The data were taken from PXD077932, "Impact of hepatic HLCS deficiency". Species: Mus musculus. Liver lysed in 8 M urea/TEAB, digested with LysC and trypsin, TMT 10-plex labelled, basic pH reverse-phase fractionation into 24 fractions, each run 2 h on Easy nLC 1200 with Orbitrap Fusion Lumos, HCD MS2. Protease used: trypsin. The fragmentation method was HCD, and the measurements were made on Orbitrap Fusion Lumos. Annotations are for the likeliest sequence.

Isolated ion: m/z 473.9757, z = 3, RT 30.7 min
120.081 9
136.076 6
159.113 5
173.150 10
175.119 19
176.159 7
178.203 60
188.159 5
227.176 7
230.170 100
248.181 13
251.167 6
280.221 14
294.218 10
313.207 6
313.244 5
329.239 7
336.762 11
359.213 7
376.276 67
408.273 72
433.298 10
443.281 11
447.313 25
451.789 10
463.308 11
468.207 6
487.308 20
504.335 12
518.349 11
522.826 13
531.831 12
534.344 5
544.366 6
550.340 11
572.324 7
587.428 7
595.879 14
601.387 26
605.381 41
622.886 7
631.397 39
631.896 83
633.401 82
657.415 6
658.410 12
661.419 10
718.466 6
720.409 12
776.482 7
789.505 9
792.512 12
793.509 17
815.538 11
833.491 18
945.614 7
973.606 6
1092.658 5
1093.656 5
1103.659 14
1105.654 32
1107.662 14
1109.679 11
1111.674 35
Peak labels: 376.276 y1+ +K(tmt), 447.313 y2+ +A, 518.349 y3+ +A, 605.381 y4+ +S, 720.409 y5+ +D, 833.491 y6+ +L, 587.428 b1+ +(tmt)-K(tmt), 294.218 b1++, 815.538 b3+ +LD, 408.273 b3++, 451.789 b4++ +S, 973.606 b5+ +A, 487.308 b5++, 522.826 b6++ +A, 251.167 y3-NH3++, 945.614 a5+, 230.170 cleaved tag
Likeliest peptide: (tmt)-K(tmt)LDSAAK(tmt), 99%
Precursor mass error: -0.9 ppm | Cleavages seen: 6 of 6 | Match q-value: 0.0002 | From protein: Dynactin subunit 1 (Dctn1, O08788) | Protein's organism: Mus musculus | Precursor neutral mass: 1418.905 Da | Order not fixed by the main ion series: none